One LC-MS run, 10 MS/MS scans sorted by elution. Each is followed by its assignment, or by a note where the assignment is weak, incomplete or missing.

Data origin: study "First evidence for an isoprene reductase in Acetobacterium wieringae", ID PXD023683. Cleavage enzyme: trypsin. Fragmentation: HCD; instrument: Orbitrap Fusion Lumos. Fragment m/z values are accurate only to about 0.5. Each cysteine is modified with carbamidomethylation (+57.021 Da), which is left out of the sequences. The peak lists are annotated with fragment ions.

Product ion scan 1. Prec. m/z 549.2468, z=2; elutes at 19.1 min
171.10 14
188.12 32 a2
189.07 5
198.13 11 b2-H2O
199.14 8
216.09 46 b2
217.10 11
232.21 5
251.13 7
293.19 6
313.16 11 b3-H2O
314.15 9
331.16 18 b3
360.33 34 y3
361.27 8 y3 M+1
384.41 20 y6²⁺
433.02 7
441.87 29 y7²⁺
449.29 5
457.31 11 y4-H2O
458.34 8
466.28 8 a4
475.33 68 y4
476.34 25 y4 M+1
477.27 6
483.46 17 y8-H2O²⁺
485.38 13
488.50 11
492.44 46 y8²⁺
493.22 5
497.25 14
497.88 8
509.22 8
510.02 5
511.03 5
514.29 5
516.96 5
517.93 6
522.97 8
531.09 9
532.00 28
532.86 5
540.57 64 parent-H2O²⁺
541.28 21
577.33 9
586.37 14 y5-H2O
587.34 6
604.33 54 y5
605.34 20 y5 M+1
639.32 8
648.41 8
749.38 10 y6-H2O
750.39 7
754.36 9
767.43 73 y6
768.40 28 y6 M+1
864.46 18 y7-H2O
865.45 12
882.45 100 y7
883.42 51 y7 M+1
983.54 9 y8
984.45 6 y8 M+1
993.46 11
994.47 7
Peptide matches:
- NTDYEN(deam)GRK	0.95
Elemental formula: C44H68N14O19 | Intensity explained: 72% | Backbone bonds with an ion: 6 of 8 | Measured neutral mass: 1096.479 Da

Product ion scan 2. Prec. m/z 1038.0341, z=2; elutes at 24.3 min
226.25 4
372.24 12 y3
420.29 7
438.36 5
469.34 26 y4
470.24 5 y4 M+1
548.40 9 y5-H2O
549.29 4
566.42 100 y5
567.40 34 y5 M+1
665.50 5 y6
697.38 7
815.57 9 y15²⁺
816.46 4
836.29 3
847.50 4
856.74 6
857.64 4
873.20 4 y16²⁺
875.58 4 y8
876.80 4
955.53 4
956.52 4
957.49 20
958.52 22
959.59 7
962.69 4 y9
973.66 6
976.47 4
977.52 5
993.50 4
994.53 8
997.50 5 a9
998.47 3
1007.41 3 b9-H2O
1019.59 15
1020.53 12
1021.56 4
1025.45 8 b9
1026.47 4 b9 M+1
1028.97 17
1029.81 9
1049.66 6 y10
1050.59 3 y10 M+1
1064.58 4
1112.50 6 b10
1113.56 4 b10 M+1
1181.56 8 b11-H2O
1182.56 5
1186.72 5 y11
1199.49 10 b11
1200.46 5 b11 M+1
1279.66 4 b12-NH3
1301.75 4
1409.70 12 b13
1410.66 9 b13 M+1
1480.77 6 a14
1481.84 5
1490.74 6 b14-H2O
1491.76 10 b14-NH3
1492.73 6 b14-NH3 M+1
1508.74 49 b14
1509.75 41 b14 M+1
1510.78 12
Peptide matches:
- TEVDSNQNHSSPIVPPPKK selected as M+1	0.99
Elemental formula: C89H144N26O31 | Intensity explained: 65% | Backbone bonds with an ion: 10 of 18 | Measured neutral mass: 2074.054 Da (M+1 peak)

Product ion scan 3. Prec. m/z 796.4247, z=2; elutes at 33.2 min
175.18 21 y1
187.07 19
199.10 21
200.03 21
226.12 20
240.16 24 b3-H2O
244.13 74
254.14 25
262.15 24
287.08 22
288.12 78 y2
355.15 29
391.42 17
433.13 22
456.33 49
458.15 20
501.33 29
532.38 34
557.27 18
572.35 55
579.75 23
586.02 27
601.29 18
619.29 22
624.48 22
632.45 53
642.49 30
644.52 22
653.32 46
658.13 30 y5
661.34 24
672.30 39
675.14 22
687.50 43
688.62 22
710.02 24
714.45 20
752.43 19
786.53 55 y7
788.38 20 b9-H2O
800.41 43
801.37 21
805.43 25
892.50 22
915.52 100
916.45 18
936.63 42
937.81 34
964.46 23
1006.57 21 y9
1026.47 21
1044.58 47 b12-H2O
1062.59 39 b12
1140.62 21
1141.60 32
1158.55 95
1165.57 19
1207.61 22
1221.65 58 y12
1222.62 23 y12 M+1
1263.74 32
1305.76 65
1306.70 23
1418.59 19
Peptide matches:
- ASVIGGTGYAGQELIR	0.80
Measured neutral mass: 1590.835 Da

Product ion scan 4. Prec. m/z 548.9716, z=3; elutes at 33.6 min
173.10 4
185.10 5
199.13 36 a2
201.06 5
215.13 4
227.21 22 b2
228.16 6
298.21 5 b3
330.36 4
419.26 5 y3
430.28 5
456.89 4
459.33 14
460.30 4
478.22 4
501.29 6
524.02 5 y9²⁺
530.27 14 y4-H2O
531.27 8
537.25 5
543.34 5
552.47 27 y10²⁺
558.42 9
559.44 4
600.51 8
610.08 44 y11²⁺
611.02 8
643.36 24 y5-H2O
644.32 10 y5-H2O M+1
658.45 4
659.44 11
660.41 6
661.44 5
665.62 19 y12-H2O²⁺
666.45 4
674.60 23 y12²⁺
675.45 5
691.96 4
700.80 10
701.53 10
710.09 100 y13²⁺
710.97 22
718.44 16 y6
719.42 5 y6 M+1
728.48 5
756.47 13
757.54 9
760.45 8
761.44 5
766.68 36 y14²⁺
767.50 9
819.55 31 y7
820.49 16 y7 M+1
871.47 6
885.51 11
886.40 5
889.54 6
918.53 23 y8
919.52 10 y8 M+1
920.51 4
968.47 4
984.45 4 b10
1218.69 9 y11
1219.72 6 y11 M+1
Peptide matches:
- ILAEN(deam)GKVTGIELMR	0.95
Elemental formula: C71H125N19O23S | Intensity explained: 64% | Backbone bonds with an ion: 11 of 14 | Measured neutral mass: 1643.893 Da

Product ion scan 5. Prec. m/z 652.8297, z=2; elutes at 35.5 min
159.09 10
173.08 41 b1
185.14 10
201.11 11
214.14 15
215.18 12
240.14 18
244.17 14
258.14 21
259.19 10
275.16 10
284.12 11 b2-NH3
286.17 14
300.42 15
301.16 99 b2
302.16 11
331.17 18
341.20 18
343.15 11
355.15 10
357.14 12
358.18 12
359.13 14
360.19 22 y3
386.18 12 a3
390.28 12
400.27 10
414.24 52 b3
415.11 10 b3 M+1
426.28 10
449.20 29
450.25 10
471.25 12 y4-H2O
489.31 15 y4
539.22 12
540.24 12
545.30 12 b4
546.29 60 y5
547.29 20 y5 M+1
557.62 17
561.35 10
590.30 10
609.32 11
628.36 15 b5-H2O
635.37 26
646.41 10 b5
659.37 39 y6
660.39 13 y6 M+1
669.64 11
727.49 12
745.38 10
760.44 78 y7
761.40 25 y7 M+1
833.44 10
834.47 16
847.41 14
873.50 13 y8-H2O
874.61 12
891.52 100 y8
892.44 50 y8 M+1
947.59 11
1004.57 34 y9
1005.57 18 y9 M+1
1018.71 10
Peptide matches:
- (carb)-EQIMTIGENVK	0.90
Elemental formula: C54H93N15O20S | Intensity explained: 58% | Backbone bonds with an ion: 8 of 10 | Measured neutral mass: 1303.645 Da

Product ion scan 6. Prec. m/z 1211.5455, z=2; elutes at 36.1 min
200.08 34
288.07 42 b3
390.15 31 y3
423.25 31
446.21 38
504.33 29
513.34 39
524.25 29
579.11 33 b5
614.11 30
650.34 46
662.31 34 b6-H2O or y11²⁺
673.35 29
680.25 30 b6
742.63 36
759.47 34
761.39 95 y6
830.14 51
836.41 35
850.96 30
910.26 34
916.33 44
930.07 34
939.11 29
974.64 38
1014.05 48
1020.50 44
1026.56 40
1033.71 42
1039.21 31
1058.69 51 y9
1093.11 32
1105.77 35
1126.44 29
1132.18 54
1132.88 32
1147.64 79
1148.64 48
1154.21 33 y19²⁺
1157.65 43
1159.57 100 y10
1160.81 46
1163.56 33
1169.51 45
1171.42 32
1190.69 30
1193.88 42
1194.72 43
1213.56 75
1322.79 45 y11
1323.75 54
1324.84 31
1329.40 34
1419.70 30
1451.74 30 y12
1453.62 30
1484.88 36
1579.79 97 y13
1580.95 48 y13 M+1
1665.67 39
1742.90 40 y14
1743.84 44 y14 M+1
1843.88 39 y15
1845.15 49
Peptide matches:
- N(deam)GDYQTYQEYTALINEQSQR	0.90
Elemental formula: C103H152N28O40 | Intensity explained: 30% | Backbone bonds with an ion: 11 of 19 | Measured neutral mass: 2421.076 Da

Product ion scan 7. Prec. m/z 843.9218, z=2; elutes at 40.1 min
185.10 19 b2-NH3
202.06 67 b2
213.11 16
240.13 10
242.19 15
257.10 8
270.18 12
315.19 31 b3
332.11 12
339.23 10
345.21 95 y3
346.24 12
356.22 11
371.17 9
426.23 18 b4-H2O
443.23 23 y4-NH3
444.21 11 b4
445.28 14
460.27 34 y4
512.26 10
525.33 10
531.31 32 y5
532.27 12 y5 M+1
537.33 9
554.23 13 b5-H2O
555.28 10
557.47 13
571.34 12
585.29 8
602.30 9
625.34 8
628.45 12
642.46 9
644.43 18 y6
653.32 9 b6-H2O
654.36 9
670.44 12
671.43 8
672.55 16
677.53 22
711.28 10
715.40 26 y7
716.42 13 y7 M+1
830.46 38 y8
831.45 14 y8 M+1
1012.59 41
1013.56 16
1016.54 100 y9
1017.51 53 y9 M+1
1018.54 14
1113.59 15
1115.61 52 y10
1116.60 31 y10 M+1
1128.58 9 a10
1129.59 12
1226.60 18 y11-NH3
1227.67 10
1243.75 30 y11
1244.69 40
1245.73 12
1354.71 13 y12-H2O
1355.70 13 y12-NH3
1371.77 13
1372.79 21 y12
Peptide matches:
- SNIQ(deam)QVWDAIADPTK	0.60
- SNIQQ(deam)VWDAIADPTK	0.35
Measured neutral mass: 1685.829 Da

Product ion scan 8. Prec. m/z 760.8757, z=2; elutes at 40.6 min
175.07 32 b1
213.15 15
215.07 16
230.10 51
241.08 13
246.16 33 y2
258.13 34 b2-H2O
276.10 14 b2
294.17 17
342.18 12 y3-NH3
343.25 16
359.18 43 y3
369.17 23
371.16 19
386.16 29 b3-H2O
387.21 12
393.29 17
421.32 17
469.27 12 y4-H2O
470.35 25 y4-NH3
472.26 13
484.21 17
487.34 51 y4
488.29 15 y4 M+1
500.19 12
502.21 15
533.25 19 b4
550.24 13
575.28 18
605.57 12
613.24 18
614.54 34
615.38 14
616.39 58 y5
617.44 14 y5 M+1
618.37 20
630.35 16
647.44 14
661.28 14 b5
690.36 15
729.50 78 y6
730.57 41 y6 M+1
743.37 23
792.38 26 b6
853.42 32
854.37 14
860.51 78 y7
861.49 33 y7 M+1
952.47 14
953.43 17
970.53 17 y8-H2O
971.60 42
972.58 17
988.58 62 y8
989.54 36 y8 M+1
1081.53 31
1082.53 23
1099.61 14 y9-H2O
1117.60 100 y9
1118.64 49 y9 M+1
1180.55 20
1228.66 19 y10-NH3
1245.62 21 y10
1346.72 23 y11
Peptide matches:
- (carb)-MTQEQMLEQIVK	0.90
Elemental formula: C63H109N17O22S2 | Intensity explained: 60% | Backbone bonds with an ion: 10 of 11 | Measured neutral mass: 1519.737 Da

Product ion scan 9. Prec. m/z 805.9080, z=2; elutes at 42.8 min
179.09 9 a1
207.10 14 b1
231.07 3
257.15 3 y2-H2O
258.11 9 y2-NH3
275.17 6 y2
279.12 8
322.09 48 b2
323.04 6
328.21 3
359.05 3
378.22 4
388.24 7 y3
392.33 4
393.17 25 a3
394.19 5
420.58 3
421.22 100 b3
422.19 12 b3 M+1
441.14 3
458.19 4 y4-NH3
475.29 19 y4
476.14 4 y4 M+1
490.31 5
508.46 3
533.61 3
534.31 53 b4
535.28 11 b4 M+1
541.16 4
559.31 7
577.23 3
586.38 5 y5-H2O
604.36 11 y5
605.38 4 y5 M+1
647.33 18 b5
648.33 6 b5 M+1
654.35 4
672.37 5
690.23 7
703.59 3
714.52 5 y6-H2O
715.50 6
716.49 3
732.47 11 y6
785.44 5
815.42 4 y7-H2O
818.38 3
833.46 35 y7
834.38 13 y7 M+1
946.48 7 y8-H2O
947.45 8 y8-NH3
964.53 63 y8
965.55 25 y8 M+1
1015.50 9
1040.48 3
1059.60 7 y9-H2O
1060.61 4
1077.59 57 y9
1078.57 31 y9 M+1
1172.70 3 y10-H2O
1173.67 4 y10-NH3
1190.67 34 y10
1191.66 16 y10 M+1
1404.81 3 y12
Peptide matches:
- (carb)-YDVLIMTQESLQK	0.90
Elemental formula: C70H115N17O24S | Intensity explained: 85% | Backbone bonds with an ion: 11 of 12 | Measured neutral mass: 1609.801 Da

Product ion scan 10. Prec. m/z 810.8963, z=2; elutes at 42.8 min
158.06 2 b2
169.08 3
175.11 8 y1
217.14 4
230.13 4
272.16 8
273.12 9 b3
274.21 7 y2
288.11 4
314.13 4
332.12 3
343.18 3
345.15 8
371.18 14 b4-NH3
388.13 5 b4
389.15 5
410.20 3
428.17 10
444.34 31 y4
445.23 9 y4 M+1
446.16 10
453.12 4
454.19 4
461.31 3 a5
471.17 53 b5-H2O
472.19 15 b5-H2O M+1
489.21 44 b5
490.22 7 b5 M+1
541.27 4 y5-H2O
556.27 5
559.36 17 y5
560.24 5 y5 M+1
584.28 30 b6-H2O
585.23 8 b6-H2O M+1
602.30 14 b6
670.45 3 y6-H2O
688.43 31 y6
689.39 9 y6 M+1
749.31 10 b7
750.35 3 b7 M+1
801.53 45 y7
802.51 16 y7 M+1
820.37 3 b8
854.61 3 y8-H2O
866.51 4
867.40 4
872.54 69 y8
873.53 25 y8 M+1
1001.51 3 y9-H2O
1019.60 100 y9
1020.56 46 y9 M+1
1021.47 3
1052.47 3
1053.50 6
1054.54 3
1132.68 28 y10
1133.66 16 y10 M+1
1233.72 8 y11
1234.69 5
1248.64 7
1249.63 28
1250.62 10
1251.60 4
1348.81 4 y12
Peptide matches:
- (carb)-GGDDTLFALEDGIVR	0.85
Elemental formula: C69H109N19O26 | Intensity explained: 81% | Backbone bonds with an ion: 12 of 14 | Measured neutral mass: 1619.778 Da